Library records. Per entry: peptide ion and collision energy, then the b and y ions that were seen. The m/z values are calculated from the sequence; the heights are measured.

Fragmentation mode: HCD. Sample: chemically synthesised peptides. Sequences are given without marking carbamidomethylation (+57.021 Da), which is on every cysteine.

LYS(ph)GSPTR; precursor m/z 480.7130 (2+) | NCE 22
175.1190 4.0 (y1)
277.1547 44.0 (b2)
373.2194 29.0 (y3)
424.1709 43.0 (y7++)
444.1530 16.0 (b3)
460.2514 7.0 (y4)
517.2729 32.0 (y5)
588.2065 6.0 (b5)
684.2712 100.0 (y6)
847.3346 22.0 (y7)

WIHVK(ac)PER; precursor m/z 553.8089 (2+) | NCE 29
175.1190 5.0 (y1)
300.1707 3.0 (b2)
401.2143 9.0 (y3)
404.2272 100.0 (y6++)
437.2296 15.0 (b3)
460.7693 11.0 (y7++)
536.2980 7.0 (b4)
571.3198 20.0 (y4)
670.3882 26.0 (y5)
706.4035 4.0 (b5)
807.4471 35.0 (y6)
920.5312 2.0 (y7)

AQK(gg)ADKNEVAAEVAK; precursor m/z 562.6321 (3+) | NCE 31
147.1128 23.0 (y1)
200.1030 33.0 (b2)
218.1499 30.0 (y2)
317.2183 20.0 (y3)
344.2054 3.0 (y7++)
378.7036 4.0 (b6++)
435.7250 5.0 (b7++)
442.2408 23.0 (b3)
446.2609 10.0 (y4)
500.2463 29.0 (b8++)
513.2780 6.0 (b4)
517.2980 31.0 (y5)
529.7957 5.0 (y10++)
549.7805 12.0 (b9++)
585.2991 5.0 (b10++)
587.3091 9.0 (y11++)
588.3351 100.0 (y6)
620.8177 7.0 (b11++)
622.8277 22.0 (y12++)
628.3049 6.0 (b5)
685.3389 8.0 (b12++)
687.4036 35.0 (y7)
734.8732 5.0 (b13++)
743.8966 65.0 (y13++)
756.3999 6.0 (b6)
816.4462 15.0 (y8)
930.4891 5.0 (y9)
999.4854 12.0 (b8)

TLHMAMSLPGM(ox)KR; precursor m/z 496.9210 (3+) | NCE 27
175.1190 7.7 (y1)
215.1390 5.1 (b2)
302.6654 76.9 (y5++)
352.1979 12.8 (b3)
359.2074 3.8 (y6++)
386.6777 5.1 (b7++)
468.2437 1.3 (y8++)
483.2384 3.8 (b4)
503.7623 6.4 (y9++)
507.2708 11.5 (y4)
554.2755 9.0 (b5)
569.2825 14.1 (y10++)
604.3235 100.0 (y5)
637.8120 29.5 (y11++)
685.3160 7.7 (b6)
772.3480 33.3 (b7)
804.4396 2.6 (y7)
885.4321 2.6 (b8)
1006.5172 1.3 (y9)

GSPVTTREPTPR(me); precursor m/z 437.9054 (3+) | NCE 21
145.0608 10.3 (b2)
435.7432 3.4 (y7++)
486.2671 37.9 (y8++)
535.8013 20.7 (y9++)
584.3276 100.0 (y10++)

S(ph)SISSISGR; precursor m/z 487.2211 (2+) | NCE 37
175.1190 21.0 (y1)
232.1404 4.0 (y2)
255.0377 1.0 (b2)
319.1725 10.0 (y3)
368.1217 3.0 (b3)
432.2565 10.0 (y4)
519.2885 27.0 (y5)
606.3206 100.0 (y6)
719.4046 7.0 (y7)
806.4366 4.0 (y8)

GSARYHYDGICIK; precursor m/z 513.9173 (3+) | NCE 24
145.0608 7.0 (b2)
147.1128 29.0 (y1)
260.1969 8.0 (y2)
336.6642 100.0 (b6++)
418.1959 74.0 (b7++)
420.2275 13.0 (y3)
434.7153 24.0 (y7++)
475.7094 80.0 (b8++)
503.2448 7.0 (y8++)
504.2201 17.0 (b9++)
533.3116 4.0 (y4)
535.2623 6.0 (b5)
560.7621 28.0 (b10++)
584.7764 6.0 (y9++)
590.3331 60.0 (y5)
640.7775 69.0 (b11++)
662.8270 5.0 (y10++)
672.3212 79.0 (b6)
697.3195 14.0 (b12++)
698.3455 25.0 (y11++)
705.3600 100.0 (y6)
868.4233 67.0 (y7)

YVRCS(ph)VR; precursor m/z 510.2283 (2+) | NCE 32
175.1190 80.0 (y1)
263.1390 14.0 (b2)
274.1874 100.0 (y2)
379.1624 7.0 (y5++)
419.2401 19.0 (b3)
579.2708 10.0 (b4)
757.3175 10.0 (y5)

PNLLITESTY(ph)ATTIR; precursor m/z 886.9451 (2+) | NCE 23
175.1190 6.0 (y1)
212.1030 19.0 (b2)
288.2030 3.0 (y2)
325.1870 42.0 (b3)
389.2507 4.0 (y3)
438.2711 46.0 (b4)
551.3552 42.0 (b5)
561.3355 6.0 (y5)
652.4028 13.0 (b6)
781.4454 12.0 (b7)
804.3652 7.0 (y6)
905.4128 13.0 (y7)
992.4448 36.0 (y8)
1121.4874 27.0 (y9)
1222.5352 100.0 (y10)
1335.6191 46.0 (y11)
1448.7032 16.0 (y12)

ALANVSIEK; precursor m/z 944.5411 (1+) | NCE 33
147.1128 13.0 (y1)
185.1284 29.0 (b2)
256.1656 27.0 (b3)
276.1554 26.0 (y2)
370.2085 56.0 (b4)
389.2395 25.0 (y3)
469.2769 41.0 (b5)
476.2715 100.0 (y4)
556.3090 20.0 (b6)
575.3399 29.0 (y5)
689.3828 23.0 (y6)
760.4199 27.0 (y7)

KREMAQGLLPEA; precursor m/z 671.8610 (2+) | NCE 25
219.0975 2.0 (y2)
316.1503 100.0 (y3)
429.2344 10.0 (y4)
457.7475 12.0 (b8++)
514.2895 18.0 (b9++)
562.8159 5.0 (b10++)
616.3235 1.0 (b5)
627.3372 15.0 (b11++)
744.3821 3.0 (b6)
801.4036 1.0 (b7)
914.4877 13.0 (b8)
1027.5717 84.0 (b9)

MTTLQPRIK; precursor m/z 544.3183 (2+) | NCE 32
147.1128 5.0 (y1)
233.0954 22.0 (b2)
260.1969 2.0 (y2)
321.2083 2.0 (y5++)
334.1431 11.0 (b3)
377.7503 5.0 (y6++)
416.2980 3.0 (y3)
428.2742 20.0 (y7++)
447.2272 5.0 (b4)
478.7980 19.0 (y8++)
513.3508 100.0 (y4)
575.2858 2.0 (b5)
641.4093 53.0 (y5)
754.4934 33.0 (y6)
828.4396 2.0 (b7)
855.5411 58.0 (y7)
941.5237 1.0 (b8)
956.5887 25.0 (y8)